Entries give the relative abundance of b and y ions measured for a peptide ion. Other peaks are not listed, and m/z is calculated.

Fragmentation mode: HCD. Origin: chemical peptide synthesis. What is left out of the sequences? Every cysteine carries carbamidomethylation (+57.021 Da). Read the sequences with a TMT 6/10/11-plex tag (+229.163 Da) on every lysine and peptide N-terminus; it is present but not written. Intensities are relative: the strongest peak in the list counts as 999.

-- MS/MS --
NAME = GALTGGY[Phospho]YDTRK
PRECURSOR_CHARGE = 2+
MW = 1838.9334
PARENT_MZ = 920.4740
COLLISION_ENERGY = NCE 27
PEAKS
1482.719:30 [y10] 1369.635:50 [y9] 1268.587:60 [y8] 1207.523:480 [b9] 929.433:50 [b7] 741.863:70 [y10(2+)] 732.840:60 [b11(2+)] 633.424:999 [y3] 629.382:30 [b5] 572.361:120 [b4]
471.313:140 [b3] 376.276:180 [y1] 358.229:100 [b2] 287.192:30 [b1]

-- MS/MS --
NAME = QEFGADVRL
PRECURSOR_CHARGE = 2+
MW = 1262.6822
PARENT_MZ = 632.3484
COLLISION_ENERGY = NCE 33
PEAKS
976.494:20 [b7] 906.468:30 [y8] 877.425:649 [b6] 777.425:30 [y7] 762.398:30 [b5] 691.361:20 [b4] 634.340:40 [b3] 630.357:10 [y6] 566.801:70 [b8(2+)] 487.271:80 [b2]
387.271:999 [y3] 358.229:70 [b1] 288.203:20 [y2]

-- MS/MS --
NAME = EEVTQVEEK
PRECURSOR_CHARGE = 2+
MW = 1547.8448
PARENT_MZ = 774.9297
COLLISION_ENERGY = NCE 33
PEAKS
1190.647:190 [y8] 1173.584:174 [b8] 1061.604:254 [y7] 1044.541:254 [b7] 962.536:491 [y6] 915.498:317 [b6] 861.488:222 [y5] 816.430:491 [b5] 733.429:444 [y4] 688.371:349 [b4]
634.361:634 [y3] 587.324:666 [b3] 505.318:634 [y2] 488.255:999 [b2] 376.276:872 [y1] 359.213:634 [b1]

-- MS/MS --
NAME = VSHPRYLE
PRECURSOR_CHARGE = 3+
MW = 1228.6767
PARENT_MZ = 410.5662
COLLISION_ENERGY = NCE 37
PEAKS
901.453:30 [y7] 677.362:689 [y5] 580.309:80 [y4] 553.330:160 [b3] 485.277:110 [b6(2+)] 416.271:999 [b2] 403.745:400 [b5(2+)] 329.239:549 [b1] 277.168:70 [b3(2+)] 261.145:30 [y2]
148.060:200 [y1]

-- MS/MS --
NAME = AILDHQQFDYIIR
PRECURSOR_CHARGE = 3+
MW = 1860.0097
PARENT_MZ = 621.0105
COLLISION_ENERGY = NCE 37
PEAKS
1082.563:200 [y8] 954.504:330 [y7] 826.446:240 [y6] 779.461:160 [b5] 679.377:120 [y5] 649.341:150 [b9(2+)] 642.402:999 [b4] 610.315:60 [y9(2+)] 564.350:350 [y4] 527.375:110 [b3]
518.293:90 [b7(2+)] 454.264:190 [b6(2+)] 414.291:150 [b2] 401.287:70 [y3] 390.234:270 [b5(2+)] 301.207:90 [b1] 288.203:70 [y2] 175.119:330 [y1]

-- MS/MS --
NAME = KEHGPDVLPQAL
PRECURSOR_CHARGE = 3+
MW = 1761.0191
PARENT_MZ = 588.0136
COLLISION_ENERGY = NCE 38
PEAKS
853.530:10 [b3] 780.451:50 [b10(2+)] 716.422:20 [b9(2+)] 667.895:759 [b8(2+)] 611.353:739 [b7(2+)] 587.428:30 [b1] 561.819:999 [b6(2+)] 504.306:10 [b5(2+)] 455.779:50 [b4(2+)] 428.250:70 [y4]
427.268:60 [b3(2+)] 358.739:20 [b2(2+)] 203.139:80 [y2] 132.102:80 [y1]

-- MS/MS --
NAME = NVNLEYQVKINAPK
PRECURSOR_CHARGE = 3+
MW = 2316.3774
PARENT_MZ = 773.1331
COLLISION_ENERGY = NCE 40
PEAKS
1189.641:170 [b8] 1128.750:79 [y6] 1090.573:238 [b7] 962.514:182 [b6] 887.517:159 [b11(2+)] 830.495:68 [b10(2+)] 799.451:465 [b5] 773.953:216 [b9(2+)] 771.493:284 [y5] 759.974:114 [y9(2+)]
670.409:250 [b4] 658.409:284 [y4] 564.879:114 [y6(2+)] 557.324:352 [b3] 544.366:238 [y3] 473.328:999 [y2] 443.282:284 [b2] 376.276:795 [y1] 344.213:568 [b1]